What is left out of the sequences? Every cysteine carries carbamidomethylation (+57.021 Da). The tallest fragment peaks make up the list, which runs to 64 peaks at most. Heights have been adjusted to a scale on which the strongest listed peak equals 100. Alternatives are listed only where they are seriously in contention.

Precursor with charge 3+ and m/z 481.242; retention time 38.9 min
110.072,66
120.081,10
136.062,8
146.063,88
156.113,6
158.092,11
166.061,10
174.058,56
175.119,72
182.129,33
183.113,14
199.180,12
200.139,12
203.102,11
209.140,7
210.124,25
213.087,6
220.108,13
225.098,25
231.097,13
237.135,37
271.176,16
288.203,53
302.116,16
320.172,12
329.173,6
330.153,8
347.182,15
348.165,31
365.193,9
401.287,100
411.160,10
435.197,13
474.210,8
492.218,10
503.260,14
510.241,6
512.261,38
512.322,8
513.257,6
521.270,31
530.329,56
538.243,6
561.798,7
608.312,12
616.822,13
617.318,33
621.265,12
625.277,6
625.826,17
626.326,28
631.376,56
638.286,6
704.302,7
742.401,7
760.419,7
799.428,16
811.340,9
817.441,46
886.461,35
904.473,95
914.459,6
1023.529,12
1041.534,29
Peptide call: [+42.0106]-MQVHSGETEILR, probability 0.99
Modified residues: acetylation on the N-terminus
Molecular formula: C60H100N18O21S
Theoretical neutral mass: 1440.7031 Da
Bonds covered: 11 of 11
Order not shown by the fragments: none
Ion assignments:
175.119: y1
288.203: y2
401.287: y3
530.329: y4
631.376: y5
760.419: y6
817.441: y7
904.473: y8
1041.534: y9
521.270: y9^2
174.058: b1
302.116: b2
538.243: b4
625.277: b5
811.340: b7
158.092: y1-NH3
271.176: y2-NH3
512.322: y4-H2O
799.428: y7-H2O
886.461: y8-H2O
1023.529: y9-H2O
512.261: y9-H2O^2
561.798: y10-H2O^2
625.826: y11-H2O^2
146.063: a1
203.102: internal-ET-CO
209.140: internal-VH-CO
213.087: internal-ET-H2O
225.098: internal-HS
231.097: internal-ET
237.135: internal-VH
365.193: internal-QVH
411.160: internal-HSGE
110.072: imm. H

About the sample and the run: The sample was obtained from Homo sapiens. Fragmentation mode: HCD.